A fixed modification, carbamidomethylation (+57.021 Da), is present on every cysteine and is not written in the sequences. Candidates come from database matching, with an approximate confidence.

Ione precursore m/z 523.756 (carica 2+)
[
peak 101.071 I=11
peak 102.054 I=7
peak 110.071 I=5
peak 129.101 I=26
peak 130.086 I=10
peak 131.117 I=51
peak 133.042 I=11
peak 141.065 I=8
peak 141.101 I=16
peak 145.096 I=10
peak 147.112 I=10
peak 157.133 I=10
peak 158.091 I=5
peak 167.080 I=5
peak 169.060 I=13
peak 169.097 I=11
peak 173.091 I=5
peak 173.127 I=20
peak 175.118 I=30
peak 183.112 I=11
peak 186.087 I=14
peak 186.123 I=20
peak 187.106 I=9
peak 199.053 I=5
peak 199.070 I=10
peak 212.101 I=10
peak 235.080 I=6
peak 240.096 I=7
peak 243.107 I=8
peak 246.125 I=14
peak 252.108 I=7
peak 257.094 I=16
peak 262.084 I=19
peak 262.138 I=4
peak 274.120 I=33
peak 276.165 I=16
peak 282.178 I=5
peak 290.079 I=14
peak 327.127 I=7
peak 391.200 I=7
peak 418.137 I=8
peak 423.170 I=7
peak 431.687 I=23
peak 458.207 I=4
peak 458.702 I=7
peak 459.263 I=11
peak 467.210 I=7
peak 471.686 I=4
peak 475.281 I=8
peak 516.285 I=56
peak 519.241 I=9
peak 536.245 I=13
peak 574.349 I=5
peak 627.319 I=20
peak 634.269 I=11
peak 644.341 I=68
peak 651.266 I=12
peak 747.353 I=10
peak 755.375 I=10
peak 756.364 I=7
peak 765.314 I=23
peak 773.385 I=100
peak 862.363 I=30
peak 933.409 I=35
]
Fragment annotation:
mz,ion
101.071,immonium Q
102.054,immonium E
133.042,immonium C(cam)
158.091,y1-NH3
175.118,y1
186.087,internal QG
243.107,internal QGG
246.125,a2
262.084,internal CE-CO
274.120,b2
290.079,internal CE
418.137,internal CEQ
458.207,y8-H2O++
459.263,y4
467.210,y8++
516.285,y5
627.319,y6-NH3
644.341,y6
755.375,y7-H2O
756.364,y7-NH3
773.385,y7
933.409,y8
Proposed peptides: {"ICEQGGQVR": 0.99}
Explained intensity: 50% | Precursor neutral mass: 1045.497 Da | Order taken from the database: G6-V8

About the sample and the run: Peptides were produced with trypsin as the protease. Note that the instrument was Q Exactive. Fragments with a clear isotope pattern were recalculated as singly charged ions.